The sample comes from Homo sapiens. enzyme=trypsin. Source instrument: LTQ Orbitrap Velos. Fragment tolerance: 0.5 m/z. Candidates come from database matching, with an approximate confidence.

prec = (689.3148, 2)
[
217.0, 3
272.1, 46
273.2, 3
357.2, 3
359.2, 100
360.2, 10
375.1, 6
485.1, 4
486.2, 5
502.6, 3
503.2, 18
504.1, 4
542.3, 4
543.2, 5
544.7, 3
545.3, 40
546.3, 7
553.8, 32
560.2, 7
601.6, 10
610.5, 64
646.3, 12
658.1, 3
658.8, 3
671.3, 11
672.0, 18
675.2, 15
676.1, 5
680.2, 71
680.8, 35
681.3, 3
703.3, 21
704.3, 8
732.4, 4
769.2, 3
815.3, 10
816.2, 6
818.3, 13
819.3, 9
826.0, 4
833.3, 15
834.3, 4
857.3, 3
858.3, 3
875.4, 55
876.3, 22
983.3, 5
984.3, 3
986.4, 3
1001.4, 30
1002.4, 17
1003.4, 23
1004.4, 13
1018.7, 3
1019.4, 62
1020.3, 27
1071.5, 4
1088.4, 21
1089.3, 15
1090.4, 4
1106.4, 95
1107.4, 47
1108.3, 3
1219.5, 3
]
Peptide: SAICQGDGTWSPR, 0.99
Mods: none | Theoretical neutral mass: 1376.6143 Da | Precursor mass error: +0.5 ppm | Intensity explained: 85% | Bonds covered: 9 of 12 | Protein's organism: Homo sapiens | Precursor neutral mass: 1376.615 Da | Cleavage: one end was not made by the enzyme
Marked peaks:
272.1 y2 or b3
357.2 b4-18
359.2 y3
360.2 y3 13C
375.1 b4
485.1 b5-18
486.2 b5-17
503.2 b5
504.1 b5 13C
542.3 b6-18
543.2 b6-17
545.3 y4
546.3 y4 13C
553.8 y10^2+
560.2 b6
610.5 y11^2+
646.3 y5
658.1 b7-17
675.2 b7
676.1 b7 13C
680.2 precursor-18^2+
703.3 y6
732.4 b8
815.3 b9-18
818.3 y7
833.3 b9
834.3 b9 13C
857.3 y8-18
875.4 y8
876.3 y8 13C
986.4 y9-17
1001.4 b10-18
1002.4 b10-18 13C
1003.4 y9
1004.4 y9 13C
1019.4 b10
1020.3 b10 13C
1088.4 b11-18 or y10-18
1106.4 y10
1107.4 y10 13C
1219.5 y11